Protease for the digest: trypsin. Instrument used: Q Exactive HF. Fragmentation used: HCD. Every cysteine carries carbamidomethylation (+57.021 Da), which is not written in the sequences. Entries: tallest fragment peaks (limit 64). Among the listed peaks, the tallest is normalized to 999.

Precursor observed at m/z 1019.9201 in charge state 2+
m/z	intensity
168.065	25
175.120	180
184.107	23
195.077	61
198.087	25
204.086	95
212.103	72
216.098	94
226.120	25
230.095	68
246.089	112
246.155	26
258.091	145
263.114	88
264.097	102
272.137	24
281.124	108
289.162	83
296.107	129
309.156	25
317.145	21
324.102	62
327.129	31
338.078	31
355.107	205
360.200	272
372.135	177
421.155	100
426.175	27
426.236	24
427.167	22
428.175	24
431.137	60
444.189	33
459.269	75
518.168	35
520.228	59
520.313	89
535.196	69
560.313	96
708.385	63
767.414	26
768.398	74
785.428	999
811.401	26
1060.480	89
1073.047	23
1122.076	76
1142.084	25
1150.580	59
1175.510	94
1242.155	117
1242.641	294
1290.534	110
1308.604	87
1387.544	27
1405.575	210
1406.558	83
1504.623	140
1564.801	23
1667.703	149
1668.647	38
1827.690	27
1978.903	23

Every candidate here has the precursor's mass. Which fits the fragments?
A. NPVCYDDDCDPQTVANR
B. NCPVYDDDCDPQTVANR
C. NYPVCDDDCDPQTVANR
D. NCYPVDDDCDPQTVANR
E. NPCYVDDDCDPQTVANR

Select E (NPCYVDDDCDPQTVANR). A count of matched b and y ions gives 11 for A, 12 for B, 10 for C, 12 for D and 15 for E.

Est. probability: 99%
Annotated peaks:
175.120  y1
184.107  a2
195.077  b2-NH3
212.103  b2
226.120  internal-PQ
230.095  internal-PC-CO
258.091  internal-PC
272.137  y2-NH3
289.162  y2
296.107  internal-CY-CO
324.102  internal-CY
355.107  b3-NH3
360.200  y3
372.135  b3
421.155  internal-PCY
426.236  internal-PQTV
459.269  y4
518.168  b4-NH3
535.196  b4
560.313  y5
767.414  y7-H2O
768.398  y7-NH3
785.428  y7
1060.480  y9
1175.510  y10
1290.534  y11
1387.544  y12-H2O
1405.575  y12
1504.623  y13
1667.703  y14